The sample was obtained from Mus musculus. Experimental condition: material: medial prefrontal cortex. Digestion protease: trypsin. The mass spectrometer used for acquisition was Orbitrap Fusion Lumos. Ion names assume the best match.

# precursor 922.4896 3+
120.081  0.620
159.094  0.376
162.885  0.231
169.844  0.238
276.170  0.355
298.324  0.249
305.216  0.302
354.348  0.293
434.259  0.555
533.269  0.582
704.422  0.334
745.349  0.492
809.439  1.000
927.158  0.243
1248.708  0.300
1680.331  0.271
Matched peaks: 276.170 y_2, 533.269 y_4, 745.349 y_6, 434.259 b_1, 809.439 b_4, 120.081 Imm-F, 159.094 Imm-W, 305.216 cleaved tag
Best match: [+304.2071]-EFLDFFWDIAK[+304.2071]PDQETR
Estimated confidence: highly likely, 90%
Precursor error: +4.1 ppm | Backbone bonds with an ion: 5 of 16 | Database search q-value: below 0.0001 | Taxon: Mus musculus | Precursor neutral mass: 2764.447 Da